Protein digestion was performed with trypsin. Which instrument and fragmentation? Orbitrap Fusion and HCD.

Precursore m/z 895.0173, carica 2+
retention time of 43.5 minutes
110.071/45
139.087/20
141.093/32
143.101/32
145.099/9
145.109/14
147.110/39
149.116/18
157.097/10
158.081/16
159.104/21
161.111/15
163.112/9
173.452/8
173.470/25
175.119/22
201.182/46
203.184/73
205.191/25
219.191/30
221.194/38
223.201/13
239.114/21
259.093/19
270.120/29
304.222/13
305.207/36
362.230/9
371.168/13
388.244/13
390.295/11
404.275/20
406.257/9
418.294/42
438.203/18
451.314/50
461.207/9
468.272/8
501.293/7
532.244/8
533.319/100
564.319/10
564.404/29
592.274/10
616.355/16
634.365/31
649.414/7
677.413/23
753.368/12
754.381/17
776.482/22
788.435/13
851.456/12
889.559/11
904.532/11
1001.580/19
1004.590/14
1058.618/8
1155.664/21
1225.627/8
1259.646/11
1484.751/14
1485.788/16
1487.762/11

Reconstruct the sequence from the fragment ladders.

Precursor record: m/z 895.0173 | charge 2+ | neutral mass 1788.020 Da.

For the y series, read from the C-terminus and start from water plus a proton (19.018):
y1 451.314: +432.296 = K(+304.21)
y2 564.404: +113.090 = L/I
y ion 904.532: +340.128 = an unassigned stretch
y ion 1001.580: +97.048 = P
y ion 1058.618: +57.038 = G
y ion 1155.664: +97.046 = P
From: last y ion; to: whole peptide (MH+); difference: 633.36 = an unassigned stretch

Reading from the N-terminal end, the b series starts at a proton (1.007):
b1 418.294: +417.287 = L/I with the terminal +304.21
b2 533.319: +115.025 = D
b3 634.365: +101.046 = T
b5 788.435: +154.070 = a mass that would fit G + P
b ion 1225.627: +437.192 = an unassigned stretch
Remaining mass between the last b ion and MH+ - H2O: 545.39 = a mass that would fit K(+304.21) + L/I

These singly charged ions give only part of the sequence: (+304.21)-LDTPGP[gap 340.128]LK(+304.21). I and L are not distinguished.

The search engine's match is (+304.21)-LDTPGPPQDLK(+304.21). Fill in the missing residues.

PQD accounts for the 340.128 gap (calc. 340.138).
Calculated mass 1788.024 Da; observed 1788.020 Da.

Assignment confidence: very strong, 99%
Assignments: 390.295: a1, 418.294: b1, 451.314: y1, 501.293: y6²⁺, 533.319: b2, 564.404: y2, 616.355: b3-H2O, 634.365: b3, 788.435: b5, 904.532: y5, 1001.580: y6, 1058.618: y7, 1155.664: y8, 1225.627: b9